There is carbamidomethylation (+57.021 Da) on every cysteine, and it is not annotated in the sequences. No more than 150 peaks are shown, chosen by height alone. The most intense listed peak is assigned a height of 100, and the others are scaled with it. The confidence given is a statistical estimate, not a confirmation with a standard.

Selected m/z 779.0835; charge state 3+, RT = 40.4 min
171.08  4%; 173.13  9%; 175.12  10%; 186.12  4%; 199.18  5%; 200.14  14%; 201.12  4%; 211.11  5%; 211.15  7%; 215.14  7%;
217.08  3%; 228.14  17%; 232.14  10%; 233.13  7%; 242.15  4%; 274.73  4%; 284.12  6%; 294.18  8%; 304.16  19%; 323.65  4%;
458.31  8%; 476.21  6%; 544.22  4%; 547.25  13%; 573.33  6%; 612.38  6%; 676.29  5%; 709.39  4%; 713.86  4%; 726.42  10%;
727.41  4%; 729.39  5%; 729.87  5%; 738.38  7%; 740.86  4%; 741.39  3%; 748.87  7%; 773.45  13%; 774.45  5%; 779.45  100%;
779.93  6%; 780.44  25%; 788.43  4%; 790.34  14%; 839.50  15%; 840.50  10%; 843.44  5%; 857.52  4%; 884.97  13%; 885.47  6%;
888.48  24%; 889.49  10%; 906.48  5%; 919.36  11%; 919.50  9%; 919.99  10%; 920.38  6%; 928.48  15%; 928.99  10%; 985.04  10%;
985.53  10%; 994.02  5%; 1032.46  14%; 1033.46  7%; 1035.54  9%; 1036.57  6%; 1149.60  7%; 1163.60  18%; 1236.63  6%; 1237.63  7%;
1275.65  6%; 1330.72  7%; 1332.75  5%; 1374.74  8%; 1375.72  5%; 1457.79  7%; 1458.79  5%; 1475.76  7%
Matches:
1. KQELINLPYSNFDSLDLIGR (confident, 99%)
Mods: none
Molecular formula: C105H167N27O33
Theoretical neutral mass: 2334.2220 Da
Intensity explained: 23%
Bonds covered: 12 of 19
Neutral mass: 2334.229 Da
Residues whose order the peaks leave open: K1-I5, P8-Y9, S14-L15
Ion assignments:
  175.12 y1
  232.14 y2
  458.31 y4
  573.33 y5
  773.45 y7
  888.48 y8
  1035.54 y9
  1149.60 y10
  1236.63 y11
  748.87 y13++
  612.38 b5
  726.42 b6
  839.50 b7
  709.39 b6-NH3
  774.45 y7 isotope
  840.50 b7 isotope
  889.49 y8 isotope
  1237.63 y11 isotope

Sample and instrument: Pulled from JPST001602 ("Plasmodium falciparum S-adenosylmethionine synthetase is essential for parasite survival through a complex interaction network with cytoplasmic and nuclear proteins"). The sample: organism: Plasmodium falciparum; strain: NF54; extract: streptavidin pull-down of biotinylated proteins; method: nanoLC-MS/MS Orbitrap Exploris 480 DDA positive mode. Digestion of the proteins employed trypsin. The peptide ions were fragmented by HCD.